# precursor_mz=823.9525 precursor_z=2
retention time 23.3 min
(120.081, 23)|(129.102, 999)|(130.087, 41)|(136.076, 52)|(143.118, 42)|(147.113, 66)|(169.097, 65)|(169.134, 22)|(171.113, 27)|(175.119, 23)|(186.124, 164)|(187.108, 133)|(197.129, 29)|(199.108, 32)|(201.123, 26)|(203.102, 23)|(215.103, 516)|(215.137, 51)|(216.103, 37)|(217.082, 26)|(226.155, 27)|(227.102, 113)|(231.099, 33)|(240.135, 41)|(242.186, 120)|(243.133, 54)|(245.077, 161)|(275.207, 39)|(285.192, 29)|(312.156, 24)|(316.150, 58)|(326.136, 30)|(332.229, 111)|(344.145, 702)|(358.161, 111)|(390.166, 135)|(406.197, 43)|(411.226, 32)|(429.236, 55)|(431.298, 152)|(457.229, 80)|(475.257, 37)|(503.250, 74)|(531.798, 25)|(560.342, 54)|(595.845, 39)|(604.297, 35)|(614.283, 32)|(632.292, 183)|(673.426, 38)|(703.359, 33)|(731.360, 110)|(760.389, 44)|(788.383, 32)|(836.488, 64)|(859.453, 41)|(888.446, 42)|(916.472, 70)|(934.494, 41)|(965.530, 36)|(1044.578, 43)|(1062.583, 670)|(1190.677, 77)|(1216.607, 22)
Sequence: VDELKPEYLEVGKK
Conf.: firm
Competing matches: none
Monoisotopic mass: 1645.8927 Da
Explained intensity: 87%
Backbone bonds with an ion: 12 of 13
Source protein: Guanine nucleotide-binding protein subunit beta-like protein (AA0117_g9252, A0A177DM67)
Protein positions: 267-280
Marked peaks:
y1: 147.113
y2: 275.207
y3: 332.229
y4: 431.298
y5: 560.342
y6: 673.426
y7: 836.488
y8: 965.530
y9: 1062.583
y9 2+: 531.798
y10: 1190.677
y10 2+: 595.845
b2: 215.103
b3: 344.145
b4: 457.229
b10: 1216.607
y1-H2O: 129.102
y1-NH3: 130.087
y9-H2O: 1044.578
b3-H2O: 326.136
a2: 187.108
a3: 316.150
a4: 429.236
internal-GK: 186.124
internal-PE-CO: 199.108
internal-EL-CO: 215.137
internal-DE-CO: 217.082
internal-KP: 226.155
internal-PE: 227.102
internal-LK: 242.186
internal-EL: 243.133
internal-DE: 245.077
internal-VGK: 285.192
internal-DEL: 358.161
internal-PEY: 390.166
internal-EYL: 406.197
internal-PEYL: 503.250
internal-PEYLE: 632.292
internal-PEYLEV: 731.360
imm. Y: 136.076

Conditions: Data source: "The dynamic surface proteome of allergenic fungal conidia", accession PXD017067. The study profiles surface-exposed and secreted proteins of allergenic fungal conidia by trypsin shaving, comparing the Aspergillus fumigatus surface proteome across growth temperatures and germination stages, and extends the comparison to Alternaria alternata, Penicillium rubens and Cladosporium herbarum. Sample details: organism: Alternaria alternata; material: resting conidia. Protease for the digest: trypsin. The mass spectrometer was Q Exactive.